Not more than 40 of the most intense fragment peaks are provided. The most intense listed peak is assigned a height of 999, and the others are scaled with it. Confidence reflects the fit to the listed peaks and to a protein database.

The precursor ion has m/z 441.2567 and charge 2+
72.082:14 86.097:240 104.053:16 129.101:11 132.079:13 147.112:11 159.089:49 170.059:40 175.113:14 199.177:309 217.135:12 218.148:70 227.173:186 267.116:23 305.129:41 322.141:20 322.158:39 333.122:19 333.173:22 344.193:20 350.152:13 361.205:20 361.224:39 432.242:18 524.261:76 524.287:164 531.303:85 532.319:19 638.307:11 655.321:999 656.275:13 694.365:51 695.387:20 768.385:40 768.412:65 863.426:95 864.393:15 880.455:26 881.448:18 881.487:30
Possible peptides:
- LIMYSVR, 0.98
PTMs: none; Elemental formula: C40H68N10O10S; Theoretical neutral mass: 880.4841 Da; Precursor error: +16.8 ppm
Identified fragments: immonium V = 72.082, immonium L/I = 86.097, immonium M = 104.053, y1+ = 175.113, a2+ = 199.177, b2+ = 227.173, y3-NH3+ = 344.193, y3+ = 361.224, p-H2O++ = 432.242, y4+ = 524.287, y5-NH3+ = 638.307, y5+ = 655.321, y6+ = 768.412, p+ = 881.487

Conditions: Cells removed by repeated centrifugation and 0.45 µm filtration; vesicles pelleted by ultracentrifugation. Pellets lysed by pressure in n-propanol/ammonium bicarbonate; pressure-cycling trypsin digestion; C18 nano-LC 180 min gradient, TripleTOF 5600 data-dependent MS/MS. Recorded for this sample: organism: Lactobacillus reuteri; strain: ATCC 23272; material: cell pellet; time: 60 h growth; medium: MRS broth, anaerobic. Proteolysis: trypsin. Run on TripleTOF 5600.